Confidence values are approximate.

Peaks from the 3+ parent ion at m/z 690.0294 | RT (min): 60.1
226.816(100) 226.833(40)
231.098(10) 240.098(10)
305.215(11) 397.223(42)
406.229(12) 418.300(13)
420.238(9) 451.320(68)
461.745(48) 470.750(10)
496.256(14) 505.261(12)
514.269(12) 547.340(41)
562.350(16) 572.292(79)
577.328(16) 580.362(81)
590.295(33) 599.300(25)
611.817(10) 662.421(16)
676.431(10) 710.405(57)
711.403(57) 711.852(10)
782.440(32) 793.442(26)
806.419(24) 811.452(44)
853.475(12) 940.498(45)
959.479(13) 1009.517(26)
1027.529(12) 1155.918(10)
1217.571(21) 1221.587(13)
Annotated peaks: 231.098 is internal-TE; 305.215 is cleaved tag; 418.300 is b_1; 451.320 is y_1; 547.340 is b_2; 562.350 is y_2-H2O; 580.362 is y_2; 710.405 is b_3; 711.403 is y_3; 782.440 is y_4; 793.442 is b_4-H2O; 811.452 is b_4; 853.475 is y_5; 940.498 is b_5; 1009.517 is b_6-H2O; 1027.529 is b_6
Match: [TMTpro]-IEYTESTSAAMEK[TMTpro], 98%
Molecular formula: C77[13C]14H148N16[15N]4O31S
Explained intensity: 48%
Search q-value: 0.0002
Observed mass: 2067.066 Da
Order taken from the database: T7-S8

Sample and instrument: The protein sample was treated with trypsin for digestion. Data were collected on Orbitrap Fusion Lumos.